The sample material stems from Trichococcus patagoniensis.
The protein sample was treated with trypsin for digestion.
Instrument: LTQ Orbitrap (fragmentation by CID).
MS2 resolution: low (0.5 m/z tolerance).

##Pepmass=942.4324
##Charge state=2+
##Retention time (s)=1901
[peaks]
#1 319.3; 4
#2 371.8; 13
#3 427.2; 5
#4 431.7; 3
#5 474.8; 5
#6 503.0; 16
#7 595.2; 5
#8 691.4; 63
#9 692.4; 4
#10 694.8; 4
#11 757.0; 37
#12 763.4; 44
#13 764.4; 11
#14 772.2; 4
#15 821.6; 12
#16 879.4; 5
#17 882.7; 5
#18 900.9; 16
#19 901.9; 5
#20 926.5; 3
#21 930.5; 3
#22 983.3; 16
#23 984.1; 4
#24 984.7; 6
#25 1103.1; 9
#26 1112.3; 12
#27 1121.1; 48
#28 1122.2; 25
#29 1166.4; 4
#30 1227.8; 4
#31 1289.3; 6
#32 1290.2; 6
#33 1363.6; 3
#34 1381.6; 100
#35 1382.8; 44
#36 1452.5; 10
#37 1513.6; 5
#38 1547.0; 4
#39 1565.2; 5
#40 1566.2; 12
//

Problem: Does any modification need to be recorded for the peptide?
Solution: No, none to report.

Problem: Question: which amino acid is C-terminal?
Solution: That is arginine (R).

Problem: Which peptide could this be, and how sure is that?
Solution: LEEMPGDEGYPAYLGSR
Conf.: very strong, 99%

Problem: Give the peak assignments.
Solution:
- b3, 371.8
- b4, 503.0
- y5, 595.2
- y13++, 691.4
- y14++, 757.0
- y7, 763.4
- y7 isotope, 764.4
- b7, 772.2
- y15++, 821.6
- b8, 900.9
- b8 isotope, 901.9
- y8, 926.5
- y9, 983.3
- y9 isotope, 984.1
- b10-H2O, 1103.1
- y10, 1112.3
- b10, 1121.1
- b10 isotope, 1122.2
- b12, 1289.3
- b12 isotope, 1290.2
- y13-H2O, 1363.6
- y13, 1381.6
- b13, 1452.5

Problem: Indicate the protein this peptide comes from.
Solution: V-type ATP synthase alpha chain (atpA, A0A2T5IRF4), residues 345 to 361.

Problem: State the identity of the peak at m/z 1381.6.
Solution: The identity of the m/z 1381.6 peak is y13: the last 13 residues (PGDEGYPAYLGSR), charge 1+.

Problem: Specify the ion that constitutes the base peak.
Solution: It is y13 at m/z 1381.6: the last 13 residues (PGDEGYPAYLGSR), charge 1+.

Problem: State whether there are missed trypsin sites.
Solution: It has none.